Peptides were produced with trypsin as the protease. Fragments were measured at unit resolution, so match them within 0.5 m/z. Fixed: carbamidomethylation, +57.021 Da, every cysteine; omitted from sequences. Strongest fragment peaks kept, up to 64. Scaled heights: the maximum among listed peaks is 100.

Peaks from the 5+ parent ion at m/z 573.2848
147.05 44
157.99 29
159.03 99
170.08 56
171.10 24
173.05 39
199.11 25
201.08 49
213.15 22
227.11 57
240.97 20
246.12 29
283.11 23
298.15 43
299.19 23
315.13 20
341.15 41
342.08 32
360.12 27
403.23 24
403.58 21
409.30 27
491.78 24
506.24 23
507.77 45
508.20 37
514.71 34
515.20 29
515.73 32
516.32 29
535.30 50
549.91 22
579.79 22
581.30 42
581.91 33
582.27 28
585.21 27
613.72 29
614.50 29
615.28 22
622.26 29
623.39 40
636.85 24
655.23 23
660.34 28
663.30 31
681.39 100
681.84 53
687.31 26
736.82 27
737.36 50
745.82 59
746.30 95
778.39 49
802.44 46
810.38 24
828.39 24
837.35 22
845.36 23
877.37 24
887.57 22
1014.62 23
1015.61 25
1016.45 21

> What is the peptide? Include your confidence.
1. WKKPFDPENTEEAEFHVDKSTTVK (99%)

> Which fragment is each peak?
y12^2: 681.39
imm. W: 159.03
y13^2: 746.30
y5: 535.30
y7: 778.39
b6: 802.44
y9^2: 507.77
y1: 147.05
b2-17: 298.15
y10^2: 581.30
b8^2: 514.71
y6: 663.30
b10^2: 622.26
b2^2: 157.99
y2: 246.12
b5 or b11^2: 687.31
y8: 877.37
y14^2: 810.38
y9: 1014.62
b2: 315.13

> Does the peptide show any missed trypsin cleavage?
Number missed: 2, directly after K2 and K19.

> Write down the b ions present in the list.
b2, b6, b8 and b10.